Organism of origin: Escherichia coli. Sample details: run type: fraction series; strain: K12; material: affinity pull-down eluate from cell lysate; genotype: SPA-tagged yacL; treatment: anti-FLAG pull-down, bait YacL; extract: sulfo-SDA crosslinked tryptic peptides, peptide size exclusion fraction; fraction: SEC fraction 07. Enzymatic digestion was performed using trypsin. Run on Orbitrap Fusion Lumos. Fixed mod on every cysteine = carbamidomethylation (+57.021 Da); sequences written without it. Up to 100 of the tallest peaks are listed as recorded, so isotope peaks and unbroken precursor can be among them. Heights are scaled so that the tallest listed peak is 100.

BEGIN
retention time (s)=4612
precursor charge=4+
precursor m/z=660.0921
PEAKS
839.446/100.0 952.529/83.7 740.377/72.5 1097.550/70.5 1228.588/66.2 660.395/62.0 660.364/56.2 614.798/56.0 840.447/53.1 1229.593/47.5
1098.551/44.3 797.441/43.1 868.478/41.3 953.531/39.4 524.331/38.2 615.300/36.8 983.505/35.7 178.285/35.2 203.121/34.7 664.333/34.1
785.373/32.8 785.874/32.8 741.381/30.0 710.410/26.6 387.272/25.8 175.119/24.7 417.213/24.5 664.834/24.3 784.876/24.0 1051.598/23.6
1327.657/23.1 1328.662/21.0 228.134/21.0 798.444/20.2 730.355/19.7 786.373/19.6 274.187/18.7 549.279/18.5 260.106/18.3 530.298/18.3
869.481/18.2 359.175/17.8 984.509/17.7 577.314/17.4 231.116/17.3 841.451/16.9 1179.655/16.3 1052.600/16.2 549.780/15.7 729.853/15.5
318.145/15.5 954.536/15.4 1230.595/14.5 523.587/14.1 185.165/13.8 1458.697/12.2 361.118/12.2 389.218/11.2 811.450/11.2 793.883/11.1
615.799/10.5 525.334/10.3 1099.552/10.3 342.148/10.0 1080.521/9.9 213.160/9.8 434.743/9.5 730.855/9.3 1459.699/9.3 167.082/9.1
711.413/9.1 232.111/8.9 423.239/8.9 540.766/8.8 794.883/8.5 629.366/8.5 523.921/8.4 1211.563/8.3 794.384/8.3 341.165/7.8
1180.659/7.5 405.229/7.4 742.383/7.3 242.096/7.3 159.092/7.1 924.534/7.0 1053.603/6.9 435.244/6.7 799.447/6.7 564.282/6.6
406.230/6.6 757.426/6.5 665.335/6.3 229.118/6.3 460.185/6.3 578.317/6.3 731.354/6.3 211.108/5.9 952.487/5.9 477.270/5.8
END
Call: KFFPGYVLVQMVMNDASWHLVR, very strong
Mods: none | Monoisotopic mass: 2636.3396 Da | Matched intensity: 88% | Bonds covered: 18 of 21 | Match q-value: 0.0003 | Organism: Escherichia coli | Order not shown by the fragments: K1-F3, P4-G5
Fragment annotation: Imm-W 159.092; y1 175.119; int(VL-CO) 185.165; int(MV-CO) 203.121; int(VL) 213.160; int(VQ) 228.134; int(MV) 231.116; int(QM-CO) 232.111; int(QM) 260.106; y2 274.187; int(PGY) 318.145; int(VQM) 359.175; int(MND) 361.118; y3 387.272; b3-H2O 405.229; int(PGYV) 417.213; b3 423.239; y7^2+ 434.743; y7^2+ iso1 435.244; int(VMND) 460.185; y4 524.331; y4 iso1 525.334; int(PGYVL) 530.298; y9-NH3^2+ 540.766; y9^2+ 549.279; y9^2+ iso1 549.780; b5 577.314; b5 iso1 578.317; y10^2+ 614.798; y10^2+ iso1 615.300; y10^2+ iso2 615.799; int(PGYVLV) 629.366; y11^2+ 664.333; y11^2+ iso1 664.834; y11^2+ iso2 665.335; y5 710.410; y5 iso1 711.413; y12^2+ 729.853; y12^2+ iso1 730.355; y12^2+ iso2 730.855; y12^2+ iso3 731.354; b6 740.377; b6 iso1 741.381; b6 iso2 742.383; y13-H2O^2+ 784.876; y13-NH3^2+ 785.373; y13-NH3^2+ iso1 785.874; y13-NH3^2+ iso2 786.373; y13^2+ 793.883; y13^2+ iso1 794.384; y13^2+ iso2 794.883; y6 797.441; y6 iso1 798.444; y6 iso2 799.447; a7 811.450; b7 839.446; b7 iso1 840.447; b7 iso2 841.451; y7 868.478; y7 iso1 869.481; a8 924.534; b8 952.529; b8 iso1 953.531; b8 iso2 954.536; y8 983.505; y8 iso1 984.509; b9 1051.598; b9 iso1 1052.600; b9 iso2 1053.603; y9-NH3 1080.521; y9 1097.550; y9 iso1 1098.551; y9 iso2 1099.552; b10 1179.655; b10 iso1 1180.659; y10-NH3 1211.563; y10 1228.588; y10 iso1 1229.593; y10 iso2 1230.595; y11 1327.657; y11 iso1 1328.662; y12 1458.697; y12 iso1 1459.699